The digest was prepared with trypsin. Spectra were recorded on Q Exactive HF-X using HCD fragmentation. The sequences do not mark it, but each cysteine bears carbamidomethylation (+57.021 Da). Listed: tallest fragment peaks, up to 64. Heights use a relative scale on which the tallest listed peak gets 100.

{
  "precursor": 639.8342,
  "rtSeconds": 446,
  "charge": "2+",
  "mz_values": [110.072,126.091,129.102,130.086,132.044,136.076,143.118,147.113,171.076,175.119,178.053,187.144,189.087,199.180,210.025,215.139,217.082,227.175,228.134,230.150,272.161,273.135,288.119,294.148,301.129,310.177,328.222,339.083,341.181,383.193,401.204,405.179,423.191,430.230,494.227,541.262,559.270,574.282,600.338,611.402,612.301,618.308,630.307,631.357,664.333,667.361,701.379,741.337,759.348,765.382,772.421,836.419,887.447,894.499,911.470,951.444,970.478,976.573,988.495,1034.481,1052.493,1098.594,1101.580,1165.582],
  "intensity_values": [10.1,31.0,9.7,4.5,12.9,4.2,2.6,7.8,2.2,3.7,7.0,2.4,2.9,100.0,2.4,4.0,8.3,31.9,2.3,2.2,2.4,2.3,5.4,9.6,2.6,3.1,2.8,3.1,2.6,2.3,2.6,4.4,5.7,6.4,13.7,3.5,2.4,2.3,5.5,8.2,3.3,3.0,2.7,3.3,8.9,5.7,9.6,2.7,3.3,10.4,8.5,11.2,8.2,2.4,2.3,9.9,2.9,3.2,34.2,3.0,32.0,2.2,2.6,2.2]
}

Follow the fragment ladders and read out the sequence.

Taking the precursor at m/z 639.8342 with its charge of 2+, we get a neutral mass of 1277.654 Da.

y ladder from the C-terminus, baseline water + proton = 19.018:
y1 147.113: +128.095 = K
y2 294.148: +147.035 = M(+15.99)
y3 423.191: +129.043 = E
y4 494.227: +71.036 = A
y 664.333: +170.106 = a gap that fits A + V, or G + L/I (order open)
y 765.382: +101.049 = T
y 836.419: +71.037 = A
y 951.444: +115.025 = D
y 1052.493: +101.049 = T
y 1165.582: +113.089 = L/I
Mass difference, last y ion to MH+: 113.08 = L/I

The b-ion series, read from the N-terminus, with a start of 1.007 (one proton):
b2 227.175: +226.168 = possibly L/I + L/I
b3 328.222: +101.047 = T

These steps get as far as LLTDAT(170.106 Da)AEM[+15.9949]K, leaving the gaps open. Any L could be I.

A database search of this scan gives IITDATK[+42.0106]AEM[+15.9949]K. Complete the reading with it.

170.106 = K[+42.0106] (calculated 170.106)
The whole peptide comes to 1277.654 Da, against 1277.654 measured.

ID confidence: confident
Annotation: Imm-K(ac)-NH3 126.091, y1-H2O 129.102, y1-NH3 130.086, Imm-K(ac) 143.118, y1 147.113, IT-CO internal 187.144, TD-CO internal 189.087, a2 199.180, IT internal 215.139, TD internal 217.082, b2 227.175, y2-CH4SO 230.150, TK[+42.0106] internal 272.161, TDA internal 288.119, y2 294.148, b3 328.222, y6^2+ 383.193, ITDA internal 401.204, y3-H2O 405.179, y3 423.191, y4-CH4SO 430.230, y4 494.227, y10-H2O^2+ 574.282, y5-CH4SO 600.338, y5 664.333, y6-CH4SO 701.379, y6 765.382, y7-CH4SO 772.421, y7 836.419, y8-CH4SO 887.447, y8 951.444, y9-CH4SO 988.495, y9-H2O 1034.481, y9 1052.493, y10-CH4SO 1101.580, y10 1165.582